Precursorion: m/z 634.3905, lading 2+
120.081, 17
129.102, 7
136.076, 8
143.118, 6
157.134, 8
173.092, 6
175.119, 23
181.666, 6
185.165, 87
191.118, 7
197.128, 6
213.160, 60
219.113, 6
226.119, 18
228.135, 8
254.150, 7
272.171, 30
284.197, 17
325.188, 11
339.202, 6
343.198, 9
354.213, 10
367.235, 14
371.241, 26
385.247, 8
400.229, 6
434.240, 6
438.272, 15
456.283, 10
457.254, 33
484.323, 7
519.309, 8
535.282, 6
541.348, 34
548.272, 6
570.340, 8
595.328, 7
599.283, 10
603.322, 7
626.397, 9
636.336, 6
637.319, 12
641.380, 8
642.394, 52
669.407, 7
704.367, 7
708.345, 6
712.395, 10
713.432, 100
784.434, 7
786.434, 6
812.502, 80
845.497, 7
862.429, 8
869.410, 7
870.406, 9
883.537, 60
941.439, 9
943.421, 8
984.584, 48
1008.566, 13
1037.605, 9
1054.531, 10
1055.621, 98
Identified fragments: 175.119 -> y1+, 371.241 -> y3+, 484.323 -> y4+, 541.348 -> y5+, 642.394 -> y6+, 713.432 -> y7+, 812.502 -> y8+, 883.537 -> y9+, 984.584 -> y10+, 1055.621 -> y11+, 213.160 -> b2+, 284.197 -> b3+, 385.247 -> b4+, 456.283 -> b5+, 354.213 -> y3-NH3+, 1037.605 -> y11-H2O+, 519.309 -> y11-H2O++, 367.235 -> b4-H2O+, 438.272 -> b5-H2O+, 185.165 -> a2+, 173.092 -> AT internal, 197.128 -> PV internal, 343.198 -> VATA internal
Suggested sequence: LVATAVATGLPVR (confidence 0.99)
Formula: C57H102N16O16 | Theoretical neutral mass: 1266.7660 Da | Mass error: +0.4 ppm | Share of listed intensity explained: 67% | Backbone bonds with an ion: 10 of 12 | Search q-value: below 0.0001 | Protein: Phthioceranic/hydroxyphthioceranic acid synthase (pks2, P9WQE9) | Species: Mycobacterium tuberculosis | Measured neutral mass: 1266.766 Da

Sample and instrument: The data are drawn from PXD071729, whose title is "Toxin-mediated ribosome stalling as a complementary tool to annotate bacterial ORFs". The analysed material came from Mycobacterium tuberculosis H37Rv. Proteolytic enzyme: trypsin. Tandem mass spectra were obtained on Orbitrap Eclipse.